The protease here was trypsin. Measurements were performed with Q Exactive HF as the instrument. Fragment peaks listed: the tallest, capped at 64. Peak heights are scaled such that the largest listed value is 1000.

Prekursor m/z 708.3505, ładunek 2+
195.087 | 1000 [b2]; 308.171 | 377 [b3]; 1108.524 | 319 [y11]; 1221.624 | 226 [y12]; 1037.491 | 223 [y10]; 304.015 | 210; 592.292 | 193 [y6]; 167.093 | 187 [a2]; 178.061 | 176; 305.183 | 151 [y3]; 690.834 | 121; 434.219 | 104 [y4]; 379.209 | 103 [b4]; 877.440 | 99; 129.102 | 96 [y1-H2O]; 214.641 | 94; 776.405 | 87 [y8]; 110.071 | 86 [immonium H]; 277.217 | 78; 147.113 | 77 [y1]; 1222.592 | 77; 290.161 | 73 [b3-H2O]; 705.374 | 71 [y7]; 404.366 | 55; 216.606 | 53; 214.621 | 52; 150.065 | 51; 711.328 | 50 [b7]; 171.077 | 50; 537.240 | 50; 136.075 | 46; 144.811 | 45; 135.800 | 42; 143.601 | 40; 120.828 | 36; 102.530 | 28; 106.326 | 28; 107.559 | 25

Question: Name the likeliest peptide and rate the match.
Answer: GHLAC(cam)TAISAESAK
Probability: 99%

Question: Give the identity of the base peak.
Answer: The peak at m/z 195.087 comes from b2, that is, the first 2 residues (GH), charge 1+.

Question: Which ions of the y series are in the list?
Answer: y1, y3, y4, y6, y7, y8, y10, y11 and y12.